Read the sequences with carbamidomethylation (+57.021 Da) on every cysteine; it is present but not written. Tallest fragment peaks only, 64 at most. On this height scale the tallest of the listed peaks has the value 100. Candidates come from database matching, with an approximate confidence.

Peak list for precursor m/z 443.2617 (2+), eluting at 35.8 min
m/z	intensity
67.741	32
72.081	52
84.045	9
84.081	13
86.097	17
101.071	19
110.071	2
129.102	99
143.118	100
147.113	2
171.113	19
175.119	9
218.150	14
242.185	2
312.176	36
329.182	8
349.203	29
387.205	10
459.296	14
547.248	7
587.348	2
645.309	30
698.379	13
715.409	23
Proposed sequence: AVQQLQAK
Confidence in the match: 0.99
Mods: none; Chemical formula: C38H68N12O12; Calculated monoisotopic mass: 884.5080 Da; Error: +1.0 ppm; Matched intensity: 72%; Bond coverage: 5 of 7; From protein: Thiol:disulfide interchange protein (dsbG, Q88F62); Location: 27-34
Peak annotations: immonium V 72.081, immonium Q-NH3 84.045, immonium K-NH3 84.081, immonium L/I 86.097, immonium Q 101.071, y1-H2O 129.102, a2 143.118, y1 147.113, b2 171.113, y2 218.150, y3-NH3 329.182, y4 459.296, y5 587.348, y6-NH3 698.379, y6 715.409

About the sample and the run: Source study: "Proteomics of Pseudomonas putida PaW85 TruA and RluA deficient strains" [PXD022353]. Origin (species): Pseudomonas putida KT2440. Digested with trypsin. Recorded on LTQ Orbitrap XL.